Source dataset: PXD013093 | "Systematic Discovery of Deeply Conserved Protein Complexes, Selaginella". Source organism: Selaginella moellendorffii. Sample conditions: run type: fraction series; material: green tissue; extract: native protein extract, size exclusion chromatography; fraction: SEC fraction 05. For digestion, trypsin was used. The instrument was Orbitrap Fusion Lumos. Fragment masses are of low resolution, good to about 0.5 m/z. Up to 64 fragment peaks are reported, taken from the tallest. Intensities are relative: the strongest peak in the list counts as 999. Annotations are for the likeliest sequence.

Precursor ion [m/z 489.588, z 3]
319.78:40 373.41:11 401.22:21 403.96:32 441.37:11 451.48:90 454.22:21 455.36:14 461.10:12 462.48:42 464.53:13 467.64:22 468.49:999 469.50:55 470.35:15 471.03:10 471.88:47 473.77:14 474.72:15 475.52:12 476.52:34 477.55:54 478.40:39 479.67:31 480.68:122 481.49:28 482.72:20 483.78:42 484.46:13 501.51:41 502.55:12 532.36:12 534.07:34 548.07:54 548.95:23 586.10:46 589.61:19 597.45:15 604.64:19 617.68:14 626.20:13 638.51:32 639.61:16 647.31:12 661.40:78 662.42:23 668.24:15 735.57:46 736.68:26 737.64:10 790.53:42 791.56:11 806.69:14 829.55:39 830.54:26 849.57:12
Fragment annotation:
401.22 b3
403.96 y7²⁺
451.48 y11³⁺
501.51 y4
502.55 y4 iso1
534.07 y9²⁺
548.07 b9²⁺
638.51 y5
639.61 y5 iso1
661.40 b5
662.42 b5 iso1
829.55 b7
830.54 b7 iso1
First choice: DREPYPAHQVVR (near certain)
PTMs: none
Theoretical neutral mass: 1465.7426 Da
Backbone bonds with an ion: 6 of 11
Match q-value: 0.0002
Measured neutral mass: 1465.742 Da